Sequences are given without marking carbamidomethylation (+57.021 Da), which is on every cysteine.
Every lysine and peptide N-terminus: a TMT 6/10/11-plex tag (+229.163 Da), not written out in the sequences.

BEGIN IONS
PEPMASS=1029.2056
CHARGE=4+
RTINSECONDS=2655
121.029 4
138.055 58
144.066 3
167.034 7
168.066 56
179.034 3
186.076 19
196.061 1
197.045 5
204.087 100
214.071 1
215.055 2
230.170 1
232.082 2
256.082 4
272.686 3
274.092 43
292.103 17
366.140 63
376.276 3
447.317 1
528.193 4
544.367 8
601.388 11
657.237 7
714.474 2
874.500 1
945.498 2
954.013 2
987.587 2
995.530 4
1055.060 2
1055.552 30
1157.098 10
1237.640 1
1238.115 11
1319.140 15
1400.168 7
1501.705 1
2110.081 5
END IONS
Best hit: N(+2204.77)STLCDLCIGPAK as its M+2 isotope
Conf.: good, 90%
Molecular formula: C159[13C]8H277N25[15N]2O86S2; Explained intensity: 93%
Assignments: 376.276 = y1+, 447.317 = y2+, 544.367 = y3+, 272.686 = y3++, 601.388 = y4+, 714.474 = y5+, 874.500 = y6+, 987.587 = y7+, 138.055 = HexNAc fragment, 144.066 = HexNAc fragment, 168.066 = HexNAc-2H2O, 186.076 = HexNAc-H2O, 204.087 = HexNAc, 274.092 = NeuAc-H2O, 292.103 = NeuAc, 366.140 = HexHexNAc, 528.193 = Hex2HexNAc, 657.237 = HexHexNAcNeuAc, 954.013 = Y0++, 1055.552 = Y1++, 1157.098 = Y2++, 1238.115 = Y3++, 1319.140 = Y4++, 1400.168 = Y5++, 2110.081 = Y1+, 230.170 = cleaved tag

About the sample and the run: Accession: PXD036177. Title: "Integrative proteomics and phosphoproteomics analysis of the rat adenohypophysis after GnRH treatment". Species: Rattus norvegicus. Enzyme used for proteolysis: trypsin. Spectra were recorded on Q Exactive HF using HCD fragmentation.